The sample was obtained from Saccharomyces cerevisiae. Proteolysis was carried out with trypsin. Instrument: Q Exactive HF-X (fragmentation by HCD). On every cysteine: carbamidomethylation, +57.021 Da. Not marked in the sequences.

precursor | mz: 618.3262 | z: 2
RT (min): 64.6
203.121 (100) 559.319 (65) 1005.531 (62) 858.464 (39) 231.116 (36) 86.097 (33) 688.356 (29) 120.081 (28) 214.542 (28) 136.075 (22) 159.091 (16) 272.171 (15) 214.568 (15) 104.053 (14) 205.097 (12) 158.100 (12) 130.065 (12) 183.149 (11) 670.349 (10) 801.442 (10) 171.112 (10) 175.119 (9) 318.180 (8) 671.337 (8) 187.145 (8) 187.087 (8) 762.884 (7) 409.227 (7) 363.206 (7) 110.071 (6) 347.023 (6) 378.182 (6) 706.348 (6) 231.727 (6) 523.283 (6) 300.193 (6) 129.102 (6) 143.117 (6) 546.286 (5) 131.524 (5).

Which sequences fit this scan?
MVFGLEPVSTR
ID confidence: 0.99

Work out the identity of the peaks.
y1 +R: 175.119
y5: 559.319
y6 +E: 688.356
y7 +L: 801.442
y8 +G: 858.464
y9 +F: 1005.531
b2 +MV: 231.116
b3 +F: 378.182
y6-H2O: 670.349
y6-NH3: 671.337
a2: 203.121
internal GL-CO: 143.117
internal GL: 171.112
internal FG: 205.097
internal FGL: 318.180
imm L/I: 86.097
imm M: 104.053
imm F: 120.081

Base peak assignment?
The signal at m/z 203.121 is annotated a2: the first 2 residues (MV), charge 1+, minus CO.